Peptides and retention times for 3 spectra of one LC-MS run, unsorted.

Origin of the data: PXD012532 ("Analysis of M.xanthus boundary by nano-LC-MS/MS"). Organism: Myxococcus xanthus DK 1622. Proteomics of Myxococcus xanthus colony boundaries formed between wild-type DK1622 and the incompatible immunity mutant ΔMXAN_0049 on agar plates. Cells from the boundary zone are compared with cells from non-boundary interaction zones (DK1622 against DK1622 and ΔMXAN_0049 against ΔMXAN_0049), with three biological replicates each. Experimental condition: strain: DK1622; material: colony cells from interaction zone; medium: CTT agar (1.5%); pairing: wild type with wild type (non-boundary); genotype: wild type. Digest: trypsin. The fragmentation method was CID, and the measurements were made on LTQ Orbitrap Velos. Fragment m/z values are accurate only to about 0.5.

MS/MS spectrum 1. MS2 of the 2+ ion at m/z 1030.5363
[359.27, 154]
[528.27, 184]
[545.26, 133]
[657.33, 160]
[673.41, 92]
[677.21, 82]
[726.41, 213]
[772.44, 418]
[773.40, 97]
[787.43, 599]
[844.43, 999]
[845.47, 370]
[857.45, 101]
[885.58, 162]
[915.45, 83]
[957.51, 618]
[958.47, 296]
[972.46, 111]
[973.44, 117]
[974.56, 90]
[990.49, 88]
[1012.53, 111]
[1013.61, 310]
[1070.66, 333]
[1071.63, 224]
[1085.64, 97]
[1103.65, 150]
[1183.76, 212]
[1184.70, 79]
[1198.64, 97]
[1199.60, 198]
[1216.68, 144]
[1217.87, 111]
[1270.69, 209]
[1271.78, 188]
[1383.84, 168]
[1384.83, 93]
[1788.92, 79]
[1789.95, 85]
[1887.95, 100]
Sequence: LYGGNGDLSLLLGNQWSPR, probability 99%
What each peak is:
y_3 359.27
y_4-NH3 528.27
b_6-NH3 or y_4 545.26
y_5 673.41
b_7 677.21
b_8-H2O 772.44
y_6 787.43
y_7 844.43
y_7 iso1 845.47
y_8 957.51
y_8 iso1 958.47
b_10-H2O 972.46
b_10-NH3 973.44
b_10-NH3 iso1 974.56
b_10 990.49
y_9 1070.66
y_9 iso1 1071.63
b_11-H2O 1085.64
b_11 1103.65
y_10 1183.76
y_10 iso1 1184.70
b_12-H2O 1198.64
b_12-NH3 1199.60
b_12 1216.68
b_12 iso1 1217.87
y_11 1270.69
y_11 iso1 1271.78
y_12 1383.84
y_12 iso1 1384.83
b_17 1788.92
b_17 iso1 1789.95
Retention time: 93.5 min

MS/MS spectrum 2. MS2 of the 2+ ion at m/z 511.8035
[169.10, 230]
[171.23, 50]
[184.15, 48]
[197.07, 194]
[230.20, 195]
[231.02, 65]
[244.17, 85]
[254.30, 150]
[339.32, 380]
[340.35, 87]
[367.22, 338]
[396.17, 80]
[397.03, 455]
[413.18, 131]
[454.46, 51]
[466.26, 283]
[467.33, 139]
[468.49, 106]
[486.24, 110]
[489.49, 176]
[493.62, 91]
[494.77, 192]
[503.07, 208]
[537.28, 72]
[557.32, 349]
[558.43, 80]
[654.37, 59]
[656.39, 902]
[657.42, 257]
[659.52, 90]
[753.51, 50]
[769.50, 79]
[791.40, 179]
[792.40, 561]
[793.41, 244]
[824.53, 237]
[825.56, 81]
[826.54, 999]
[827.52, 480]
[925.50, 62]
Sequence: PVGIVANQPK, probability 99%
What each peak is:
a_2 169.10
b_2 197.07
y_2 244.17
b_3 254.30
a_4 339.32
b_4 367.22
b_5 466.26
y_4 486.24
precursor-H2O 2+ 503.07
b_6 537.28
y_5 557.32
y_5 iso1 558.43
y_6 656.39
y_6 iso1 657.42
y_7 769.50
y_8 826.54
y_8 iso1 827.52
y_9 925.50
Retention time: 41.9 min

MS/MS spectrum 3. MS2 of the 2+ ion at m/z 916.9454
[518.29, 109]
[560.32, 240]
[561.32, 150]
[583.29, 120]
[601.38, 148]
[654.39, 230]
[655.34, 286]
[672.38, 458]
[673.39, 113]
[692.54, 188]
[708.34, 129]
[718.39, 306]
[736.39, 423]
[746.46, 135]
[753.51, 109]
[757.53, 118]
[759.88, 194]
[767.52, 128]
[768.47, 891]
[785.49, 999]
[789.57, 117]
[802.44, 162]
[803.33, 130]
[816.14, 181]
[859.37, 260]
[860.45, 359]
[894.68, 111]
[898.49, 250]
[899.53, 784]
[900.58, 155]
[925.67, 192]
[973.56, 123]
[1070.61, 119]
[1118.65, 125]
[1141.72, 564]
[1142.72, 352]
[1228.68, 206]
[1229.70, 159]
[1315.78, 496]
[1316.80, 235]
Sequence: FGVDVSSPAINWPNAMK, probability 99%
What each peak is:
b_5 518.29
y_5 560.32
y_6 746.46
b_8 789.57
y_7 or b_9 860.45
y_8 or b_10 973.56
b_11-NH3 1070.61
y_10 1141.72
y_10 iso1 1142.72
y_11 1228.68
y_11 iso1 1229.70
y_12 1315.78
y_12 iso1 1316.80
Retention time: 87.0 min